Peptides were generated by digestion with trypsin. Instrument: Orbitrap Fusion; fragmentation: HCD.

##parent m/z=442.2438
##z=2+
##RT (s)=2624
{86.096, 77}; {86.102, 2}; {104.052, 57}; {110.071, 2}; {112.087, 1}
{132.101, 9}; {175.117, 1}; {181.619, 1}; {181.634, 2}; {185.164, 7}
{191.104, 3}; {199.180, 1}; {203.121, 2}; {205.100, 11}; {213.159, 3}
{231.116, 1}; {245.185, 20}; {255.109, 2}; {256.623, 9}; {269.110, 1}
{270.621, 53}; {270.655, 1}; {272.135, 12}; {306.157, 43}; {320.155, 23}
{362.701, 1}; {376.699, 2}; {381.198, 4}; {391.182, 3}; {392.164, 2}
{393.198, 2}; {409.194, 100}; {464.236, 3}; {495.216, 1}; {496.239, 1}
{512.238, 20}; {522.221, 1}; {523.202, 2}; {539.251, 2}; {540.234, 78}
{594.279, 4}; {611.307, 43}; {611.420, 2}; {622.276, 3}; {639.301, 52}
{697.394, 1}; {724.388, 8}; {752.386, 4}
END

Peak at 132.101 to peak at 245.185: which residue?
gap=113.084; residue=leucine or isoleucine (L/I); residue mass=113.084

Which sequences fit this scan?
RDHMVLL (probable)

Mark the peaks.
b3 409.194
b4 540.234
immonium L/I 86.096
immonium M 104.052
b4(2+) 270.621
b5 639.301
a5 611.307
b5(2+) 320.155
y2 245.185
a4 512.238
b2 272.135
y1 132.101
a6 724.388
int(VL-CO) 185.164
b6 752.386
a3 381.198
b3-H2O 391.182
int(VL) 213.159
b5-NH3 622.276
int(MV-CO) 203.121
b2-NH3 255.109
b4-NH3 523.202
b3-NH3 392.164
immonium H 110.071
b6(2+) 376.699
int(MV) 231.116
b4-H2O 522.221
immonium R-NH3 112.087

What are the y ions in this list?
y1 and y2.